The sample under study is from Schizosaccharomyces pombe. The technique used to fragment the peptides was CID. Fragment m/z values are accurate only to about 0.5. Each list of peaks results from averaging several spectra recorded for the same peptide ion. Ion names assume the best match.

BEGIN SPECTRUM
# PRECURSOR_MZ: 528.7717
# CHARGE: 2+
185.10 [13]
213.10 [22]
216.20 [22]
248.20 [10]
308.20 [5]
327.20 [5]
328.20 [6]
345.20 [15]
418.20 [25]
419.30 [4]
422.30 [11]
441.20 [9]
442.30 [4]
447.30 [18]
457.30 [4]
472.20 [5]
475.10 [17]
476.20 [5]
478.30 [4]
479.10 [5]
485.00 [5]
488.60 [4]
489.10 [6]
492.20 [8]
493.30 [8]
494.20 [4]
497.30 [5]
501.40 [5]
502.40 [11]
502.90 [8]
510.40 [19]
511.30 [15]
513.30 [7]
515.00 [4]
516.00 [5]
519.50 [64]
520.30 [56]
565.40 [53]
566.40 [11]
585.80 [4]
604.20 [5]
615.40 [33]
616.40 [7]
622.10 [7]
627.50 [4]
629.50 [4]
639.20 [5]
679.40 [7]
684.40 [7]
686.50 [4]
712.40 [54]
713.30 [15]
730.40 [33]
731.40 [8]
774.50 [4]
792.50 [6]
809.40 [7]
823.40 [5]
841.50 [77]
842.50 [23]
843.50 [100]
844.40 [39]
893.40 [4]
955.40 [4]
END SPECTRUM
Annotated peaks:
- 216.20: b2
- 248.20: y2
- 327.20: b3-H2O
- 328.20: b3-NH3
- 345.20: b3
- 418.20: y4
- 419.30: y4+i
- 478.30: y8^2
- 492.20: b4
- 519.50: parent-H2O^2
- 565.40: y5
- 566.40: y5+i
- 679.40: b6-NH3
- 712.40: y6
- 713.30: y6+i
- 792.50: b7-NH3
- 809.40: b7
- 823.40: y7-H2O
- 841.50: y7
- 842.50: y7+i
- 893.40: b8-NH3
Peptide call: TNEFFGLTK
Chance of being right: 0.99
Modified residues: none
Formula: C49H73N11O15
Explained intensity: 44%
Protein match: Syntaxin ufe1 (ufe1, O94531)
Position in protein: 5-13
Organism: Schizosaccharomyces pombe
Stretches of unproven order: G6-L7, T8-K9